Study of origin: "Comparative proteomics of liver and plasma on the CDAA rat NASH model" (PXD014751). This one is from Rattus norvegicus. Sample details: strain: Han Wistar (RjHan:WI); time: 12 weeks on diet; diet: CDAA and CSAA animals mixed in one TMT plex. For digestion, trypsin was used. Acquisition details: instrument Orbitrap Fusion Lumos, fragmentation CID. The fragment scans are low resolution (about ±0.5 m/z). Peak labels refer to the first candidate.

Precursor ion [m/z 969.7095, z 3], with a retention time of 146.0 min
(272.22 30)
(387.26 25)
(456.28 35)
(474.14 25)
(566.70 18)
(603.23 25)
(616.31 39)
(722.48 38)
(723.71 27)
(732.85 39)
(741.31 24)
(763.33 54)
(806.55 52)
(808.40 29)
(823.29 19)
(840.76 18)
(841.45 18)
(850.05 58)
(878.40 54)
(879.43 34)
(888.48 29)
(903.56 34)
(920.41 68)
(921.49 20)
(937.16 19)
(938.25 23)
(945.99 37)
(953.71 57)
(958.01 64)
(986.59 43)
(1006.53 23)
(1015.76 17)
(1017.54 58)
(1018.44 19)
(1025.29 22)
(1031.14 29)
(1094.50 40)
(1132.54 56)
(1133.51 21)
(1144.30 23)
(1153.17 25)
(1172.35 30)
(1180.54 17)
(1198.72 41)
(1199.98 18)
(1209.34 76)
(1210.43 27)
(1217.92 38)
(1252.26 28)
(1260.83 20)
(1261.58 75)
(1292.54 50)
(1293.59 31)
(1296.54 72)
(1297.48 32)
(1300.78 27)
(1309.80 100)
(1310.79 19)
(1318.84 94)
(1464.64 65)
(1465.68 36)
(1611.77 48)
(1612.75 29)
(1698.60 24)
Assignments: 272.22 y2 +PR | 387.26 y3 +D | 474.14 y4 +S | 603.23 y5 +E | 763.33 y6 +C[Carbamidomethyl] | 878.40 y7 +D | 1094.50 y9 +ES | 1209.34 y10 +D | 1296.54 y11 +S | 722.48 y12++ +F | 808.40 y14++ +GD | 888.48 y15++ +C[Carbamidomethyl] | 945.99 y16++ +D | 456.28 b2 +[TMT6plex]-LL | 616.31 b3 +C[Carbamidomethyl] | 903.56 b6 +N[Deamidated]GD | 1017.54 b7 +N | 1132.54 b8 +D | 1292.54 b9 +C[Carbamidomethyl] | 1464.64 b11 +GD | 732.85 b11++ | 1611.77 b12 +F | 806.55 b12++ | 1698.60 b13 +S | 850.05 b13++ | 1015.76 b16++ +DES | 1153.17 b18++ +DC[Carbamidomethyl] | 1260.83 b20++ +ES | 1318.84 b21++ +D | 1006.53 b16-H2O++ | 1252.26 b20-H2O++ | 1309.80 b21-H2O++ | 879.43 y7 M+1 | 1018.44 b7 M+1 | 1133.51 b8 M+1 | 1210.43 y10 M+1 | 1293.59 b9 M+1 | 1297.48 y11 M+1 | 1465.68 b11 M+1 | 1612.75 b12 M+1
Candidate sequences:
- [TMT6plex]-LLC[Carbamidomethyl]N[Deamidated]GDNDC[Carbamidomethyl]GDFSDESDC[Carbamidomethyl]ESDPR (high, 85%)
- [TMT6plex]-LLC[Carbamidomethyl]NGDN[Deamidated]DC[Carbamidomethyl]GDFSDESDC[Carbamidomethyl]ESDPR (very low, 5%)
Share of listed intensity explained: 68%
Bonds covered: 16 of 22
Organism: Rattus norvegicus
Observed mass: 2906.107 Da